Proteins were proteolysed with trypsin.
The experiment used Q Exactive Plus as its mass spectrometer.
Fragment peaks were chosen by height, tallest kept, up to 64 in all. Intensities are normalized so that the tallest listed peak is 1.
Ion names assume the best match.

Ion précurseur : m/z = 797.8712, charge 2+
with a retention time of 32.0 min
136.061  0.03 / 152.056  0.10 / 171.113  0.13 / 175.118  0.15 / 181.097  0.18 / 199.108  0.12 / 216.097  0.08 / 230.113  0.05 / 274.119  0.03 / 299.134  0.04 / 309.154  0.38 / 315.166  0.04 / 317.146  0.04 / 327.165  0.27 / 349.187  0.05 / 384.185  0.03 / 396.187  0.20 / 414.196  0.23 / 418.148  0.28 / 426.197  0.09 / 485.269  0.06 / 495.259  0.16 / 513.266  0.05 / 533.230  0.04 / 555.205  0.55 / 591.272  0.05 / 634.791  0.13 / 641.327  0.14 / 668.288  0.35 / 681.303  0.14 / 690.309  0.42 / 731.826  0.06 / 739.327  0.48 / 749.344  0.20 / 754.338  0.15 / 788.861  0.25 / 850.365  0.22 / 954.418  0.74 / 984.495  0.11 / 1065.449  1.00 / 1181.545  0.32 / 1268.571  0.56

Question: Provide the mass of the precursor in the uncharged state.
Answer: Evaluating 2 × (m/z − 1.00728) gives 1593.728 Da.

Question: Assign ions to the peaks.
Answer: 175.118: y1, 418.148: y2, 555.205: y3, 668.288: y4, 739.327: y5, 954.418: y7, 1181.545: y9, 591.272: y9++, 1268.571: y10, 634.791: y10++, 749.344: y12++, 199.108: b2, 327.165: b3, 414.196: b4, 513.266: b5, 641.327: b6, 850.365: y6-NH3, 1065.449: y8-NH3, 533.230: y8-NH3++, 690.309: y11-NH3++, 181.097: b2-H2O, 309.154: b3-H2O, 396.187: b4-H2O, 495.259: b5-H2O, 171.113: a2, 485.269: a5, 788.861: precursor-H2O++, 216.097: internal QS, 230.113: internal TQ, 299.134: internal TQS-H2O, 315.166: internal QSV, 317.146: internal TQS

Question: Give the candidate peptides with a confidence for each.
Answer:
  PTQSVQSQALHY[Phospho]R, probability 99%

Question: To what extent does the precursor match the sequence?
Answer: Computed m/z 797.8723, giving -1.4 ppm error.

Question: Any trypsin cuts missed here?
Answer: None were missed.